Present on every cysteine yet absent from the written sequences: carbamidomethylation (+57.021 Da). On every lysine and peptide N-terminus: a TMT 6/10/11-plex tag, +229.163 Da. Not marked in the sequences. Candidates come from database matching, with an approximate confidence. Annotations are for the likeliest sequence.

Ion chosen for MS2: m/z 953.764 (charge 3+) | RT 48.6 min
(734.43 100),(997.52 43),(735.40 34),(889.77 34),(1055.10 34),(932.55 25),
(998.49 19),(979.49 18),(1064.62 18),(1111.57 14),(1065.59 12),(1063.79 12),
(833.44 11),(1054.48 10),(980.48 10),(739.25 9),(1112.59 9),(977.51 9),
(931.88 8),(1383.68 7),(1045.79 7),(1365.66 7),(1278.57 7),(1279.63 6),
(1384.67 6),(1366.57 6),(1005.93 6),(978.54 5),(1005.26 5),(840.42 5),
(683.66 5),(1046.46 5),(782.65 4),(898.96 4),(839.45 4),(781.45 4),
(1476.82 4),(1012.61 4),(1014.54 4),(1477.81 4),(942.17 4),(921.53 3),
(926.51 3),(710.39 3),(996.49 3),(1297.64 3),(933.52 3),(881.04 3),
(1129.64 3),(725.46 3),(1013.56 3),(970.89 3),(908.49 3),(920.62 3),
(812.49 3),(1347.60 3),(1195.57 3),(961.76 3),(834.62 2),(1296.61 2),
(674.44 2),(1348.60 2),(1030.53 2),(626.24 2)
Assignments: 734.43 y8, 920.62 y10 +SV, 977.51 y11 +G, 1064.62 y12 +S, 1476.82 y16, 739.25 y16 2+, 931.88 y20 2+, 710.39 b4, 839.45 b5 +E, 926.51 b6 +S, 997.52 b7 +A, 1195.57 b9 +PT, 1296.61 b10 +T, 1383.68 b11 +S, 1063.79 b19 2+, 908.49 b6-H2O, 979.49 b7-H2O, 996.49 b8-H3PO4, 1365.66 b11-H2O, 889.77 b15-H2O 2+, 1054.48 b19-H2O 2+, 735.40 y8 isotope, 978.54 y11 isotope, 980.48 b7-H2O isotope, 998.49 b7 isotope, 1065.59 y12 isotope, 1366.57 b11-H2O isotope, 1384.67 b11 isotope, 1477.81 y16 isotope
Assignment: S[Phospho]PSEESAPTTSPESVSGSVPSSGSSGR
Estimated confidence: medium
Next best: SPS[Phospho]EESAPTTSPESVSGSVPSSGSSGR - very low
Measured neutral mass: 2858.270 Da

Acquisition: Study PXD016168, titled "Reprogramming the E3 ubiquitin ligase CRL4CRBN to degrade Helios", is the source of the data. The sample was sourced from Homo sapiens. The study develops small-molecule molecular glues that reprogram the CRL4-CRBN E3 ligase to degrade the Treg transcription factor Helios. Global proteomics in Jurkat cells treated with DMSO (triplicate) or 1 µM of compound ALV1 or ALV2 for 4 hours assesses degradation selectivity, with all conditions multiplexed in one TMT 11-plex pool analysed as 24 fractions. Conditions of this sample: run type: fraction series; strain: Jurkat; material: cells; health: T-cell acute lymphoblastic leukemia cell line; time: 4 hours; tmt channels: vehicle (DMSO) x3, ALV1 1 µM, ALV2 1 µM; fraction: 19. Proteins were subjected to digestion with trypsin. Peptides were fragmented with CID and the spectra were recorded on Orbitrap Fusion Lumos. Low-resolution MS/MS; allow 0.5 m/z on fragment masses.